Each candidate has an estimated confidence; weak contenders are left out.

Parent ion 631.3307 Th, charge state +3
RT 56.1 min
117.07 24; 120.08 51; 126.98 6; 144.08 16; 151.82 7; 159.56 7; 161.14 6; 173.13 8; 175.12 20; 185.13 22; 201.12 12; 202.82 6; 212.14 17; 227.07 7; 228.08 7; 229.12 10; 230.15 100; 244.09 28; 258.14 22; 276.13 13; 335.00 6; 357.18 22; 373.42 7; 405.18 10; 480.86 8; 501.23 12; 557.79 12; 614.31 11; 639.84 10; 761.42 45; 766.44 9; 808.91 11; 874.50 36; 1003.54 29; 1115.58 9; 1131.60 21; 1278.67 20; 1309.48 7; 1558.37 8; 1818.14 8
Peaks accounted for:
y1: 175.12
y6: 761.42
y7: 874.50
y8: 1003.54
y9: 1131.60
y10: 1278.67
y10^2: 639.84
b2: 258.14
b4: 501.23
b5: 614.31
y9-NH3^2: 557.79
y13-H2O^2: 808.91
a1: 117.07
a2: 230.15
internal-DI-CO: 201.12
internal-DI: 229.12
internal-QD: 244.09
internal-FQ: 276.13
internal-LQD: 357.18
internal-FQE: 405.18
Imm-F: 120.08
Peptide: [Carbamidomethyl]-SLQDIFQEIESELKR
Confidence in the match: 0.55
Not ruled out: SLQD[Carbamidomethyl]IFQEIESELKR (0.10)
Precursor neutral mass: 1890.970 Da

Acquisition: Proteolysis: trypsin. Measurements were performed with Q Exactive as the instrument.